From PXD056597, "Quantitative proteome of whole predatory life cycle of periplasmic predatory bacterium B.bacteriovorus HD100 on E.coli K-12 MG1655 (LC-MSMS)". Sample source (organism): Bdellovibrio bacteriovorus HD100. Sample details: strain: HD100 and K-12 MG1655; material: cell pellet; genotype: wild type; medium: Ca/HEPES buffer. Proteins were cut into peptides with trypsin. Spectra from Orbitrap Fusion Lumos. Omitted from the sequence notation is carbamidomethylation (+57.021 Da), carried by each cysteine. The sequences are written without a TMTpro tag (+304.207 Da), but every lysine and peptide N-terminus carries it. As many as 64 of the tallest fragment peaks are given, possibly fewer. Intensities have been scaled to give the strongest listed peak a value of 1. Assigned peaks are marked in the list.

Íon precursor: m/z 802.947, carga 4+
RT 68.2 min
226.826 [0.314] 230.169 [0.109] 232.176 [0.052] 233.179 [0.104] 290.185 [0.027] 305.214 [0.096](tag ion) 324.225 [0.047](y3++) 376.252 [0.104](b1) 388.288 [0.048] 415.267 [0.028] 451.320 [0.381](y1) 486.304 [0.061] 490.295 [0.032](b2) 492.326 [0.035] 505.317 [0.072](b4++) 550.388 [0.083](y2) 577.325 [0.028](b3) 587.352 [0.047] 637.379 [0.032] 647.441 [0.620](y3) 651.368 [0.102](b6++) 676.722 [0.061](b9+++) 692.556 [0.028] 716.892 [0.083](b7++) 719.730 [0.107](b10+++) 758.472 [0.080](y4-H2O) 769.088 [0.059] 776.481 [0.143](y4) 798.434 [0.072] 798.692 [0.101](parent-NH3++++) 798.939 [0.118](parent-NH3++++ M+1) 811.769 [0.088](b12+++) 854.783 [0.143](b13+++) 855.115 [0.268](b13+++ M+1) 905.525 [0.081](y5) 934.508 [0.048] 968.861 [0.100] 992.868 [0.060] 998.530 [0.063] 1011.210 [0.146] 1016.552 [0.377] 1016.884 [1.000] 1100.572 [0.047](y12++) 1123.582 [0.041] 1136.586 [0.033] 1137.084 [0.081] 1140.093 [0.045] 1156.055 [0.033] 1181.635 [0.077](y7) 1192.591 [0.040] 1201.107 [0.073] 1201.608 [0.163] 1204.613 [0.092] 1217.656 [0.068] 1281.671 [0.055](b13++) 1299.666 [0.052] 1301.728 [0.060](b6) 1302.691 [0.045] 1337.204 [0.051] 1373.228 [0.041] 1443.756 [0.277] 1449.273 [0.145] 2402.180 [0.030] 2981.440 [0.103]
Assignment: ANSKYEMYKEFEEPVK, probability 99%
Modified residues: only the fixed ones; Cleavages seen: 13 of 15; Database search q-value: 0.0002; From protein: S1 motif domain-containing protein (Bd0954, Q6MPA5); Taxon: Bdellovibrio bacteriovorus; Precursor neutral mass: 3207.759 Da; Residues the ladder does not order: Y5-E6, Y8-K9